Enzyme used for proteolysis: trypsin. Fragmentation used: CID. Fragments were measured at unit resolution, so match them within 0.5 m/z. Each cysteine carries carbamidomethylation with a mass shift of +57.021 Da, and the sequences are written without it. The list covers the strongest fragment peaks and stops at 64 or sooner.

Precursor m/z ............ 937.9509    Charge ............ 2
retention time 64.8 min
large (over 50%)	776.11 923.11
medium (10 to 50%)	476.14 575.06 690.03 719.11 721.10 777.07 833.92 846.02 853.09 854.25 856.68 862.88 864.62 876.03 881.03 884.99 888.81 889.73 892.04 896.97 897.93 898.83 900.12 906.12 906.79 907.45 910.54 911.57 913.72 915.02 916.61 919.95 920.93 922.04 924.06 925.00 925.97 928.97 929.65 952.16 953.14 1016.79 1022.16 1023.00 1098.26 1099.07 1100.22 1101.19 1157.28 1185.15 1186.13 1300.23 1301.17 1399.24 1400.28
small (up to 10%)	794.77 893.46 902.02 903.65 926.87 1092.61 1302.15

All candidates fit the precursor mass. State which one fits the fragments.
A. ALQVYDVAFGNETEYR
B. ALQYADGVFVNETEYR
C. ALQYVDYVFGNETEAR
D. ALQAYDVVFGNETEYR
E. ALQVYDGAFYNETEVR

Select C (ALQYVDYVFGNETEAR).

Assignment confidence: 99%
Ions assigned: b5 at 575.06; b6 at 690.03; y6 at 719.11; y7 at 776.11; y7 iso1 at 777.07; b7 at 853.09; y8-NH3 at 906.12; y8 at 923.11; y8 iso1 at 924.06; precursor-H2O^2 at 928.97; b8 at 952.16; b8 iso1 at 953.14; y9 at 1022.16; y10 at 1185.15; y10 iso1 at 1186.13; y11 at 1300.23; y11 iso1 at 1301.17; y12 or b12 at 1399.24